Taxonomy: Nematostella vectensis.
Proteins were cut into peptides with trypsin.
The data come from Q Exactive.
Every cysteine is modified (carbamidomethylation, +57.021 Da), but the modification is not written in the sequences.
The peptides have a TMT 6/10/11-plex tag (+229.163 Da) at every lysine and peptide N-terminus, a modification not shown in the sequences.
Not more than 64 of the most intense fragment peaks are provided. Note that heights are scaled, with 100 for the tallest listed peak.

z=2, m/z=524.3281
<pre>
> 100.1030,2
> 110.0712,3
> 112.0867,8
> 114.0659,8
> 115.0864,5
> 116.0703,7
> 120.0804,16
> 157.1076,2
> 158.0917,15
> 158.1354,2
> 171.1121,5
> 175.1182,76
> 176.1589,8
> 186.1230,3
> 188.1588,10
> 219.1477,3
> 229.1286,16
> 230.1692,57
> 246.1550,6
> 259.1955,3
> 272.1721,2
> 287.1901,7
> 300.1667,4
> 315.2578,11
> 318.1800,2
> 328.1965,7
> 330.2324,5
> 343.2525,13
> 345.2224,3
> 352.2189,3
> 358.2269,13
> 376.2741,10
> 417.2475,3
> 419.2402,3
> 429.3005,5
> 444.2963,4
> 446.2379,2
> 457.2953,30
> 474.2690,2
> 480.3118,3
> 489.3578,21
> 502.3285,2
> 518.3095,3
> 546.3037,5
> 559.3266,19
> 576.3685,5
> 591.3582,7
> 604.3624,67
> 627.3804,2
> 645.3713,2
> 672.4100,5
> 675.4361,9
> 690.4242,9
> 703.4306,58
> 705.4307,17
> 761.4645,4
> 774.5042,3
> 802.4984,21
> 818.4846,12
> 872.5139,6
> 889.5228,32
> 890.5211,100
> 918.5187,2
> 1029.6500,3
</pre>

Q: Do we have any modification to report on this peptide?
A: No modification to report.

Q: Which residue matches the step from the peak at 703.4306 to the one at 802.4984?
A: A gap of 99.0678 fits valine (V), residue mass 99.0684.

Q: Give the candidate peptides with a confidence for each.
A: GAVFVVAR
ID confidence: high
Not ruled out: none close

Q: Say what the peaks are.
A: y(1) at 175.12; y(2) at 246.16; y(3) at 345.22; y(5) at 591.36; y(6) at 690.42; y(7) at 761.46; b(1) at 287.19; b(2) at 358.23; b(3) at 457.30; b(4) at 604.36; b(5) at 703.43; b(6) at 802.50; y(1)-H2O at 157.11; y(1)-NH3 at 158.09; y(2)-NH3 at 229.13; y(3)-NH3 at 328.20; a(1) at 259.20; a(2) at 330.23; a(3) at 429.30; a(4) at 576.37; a(5) at 675.44; a(6) at 774.50; int(AV) at 171.11; int(AVF) at 318.18; int(AVFV) at 417.25; imm. R-NH3 at 112.09; imm. F at 120.08; whole tag at 230.17

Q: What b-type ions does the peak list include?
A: b1, b2, b3, b4, b5 and b6.

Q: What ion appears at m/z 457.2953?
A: The ion b(3) accounts for m/z 457.2953: the first 3 residues (GAV), charge 1+.

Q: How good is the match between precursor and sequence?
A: The calculated m/z equals 524.3293; accordingly, the error equals -2.2 ppm.